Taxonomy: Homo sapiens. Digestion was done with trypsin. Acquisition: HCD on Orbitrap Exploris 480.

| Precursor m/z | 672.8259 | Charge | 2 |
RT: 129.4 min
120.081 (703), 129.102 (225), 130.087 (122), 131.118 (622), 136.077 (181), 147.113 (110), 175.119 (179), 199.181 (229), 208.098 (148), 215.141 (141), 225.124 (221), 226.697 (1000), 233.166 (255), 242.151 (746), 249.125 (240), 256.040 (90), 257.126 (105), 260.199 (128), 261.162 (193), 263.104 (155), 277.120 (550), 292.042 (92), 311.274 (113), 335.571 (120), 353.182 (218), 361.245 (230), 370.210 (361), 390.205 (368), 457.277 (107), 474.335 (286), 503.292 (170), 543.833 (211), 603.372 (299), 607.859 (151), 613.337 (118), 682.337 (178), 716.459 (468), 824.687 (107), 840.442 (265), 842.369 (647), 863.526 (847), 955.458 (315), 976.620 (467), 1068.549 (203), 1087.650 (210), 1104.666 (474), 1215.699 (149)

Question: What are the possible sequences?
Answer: FELLC(+57.02)SLC(+57.02)FR
Match probability: 0.99

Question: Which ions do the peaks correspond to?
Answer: 120.081: Imm-F, 842.369: y6, 277.120: b2, 390.205: b3, 955.458: y7, 249.125: a2, 1068.549: y8, 175.119: y1, 682.337: y5, 503.292: b4
Probable second peptide in the scan: LQQIFIELTLK, charge 2, m/z 673.41; its peaks: 147.113: y1, 242.151: b2, 260.199: y2, 361.245: y3, 370.210: b3, 474.335: y4, 603.372: y5, 716.459: y6, 863.526: y7, 976.620: y8, 1104.666: y9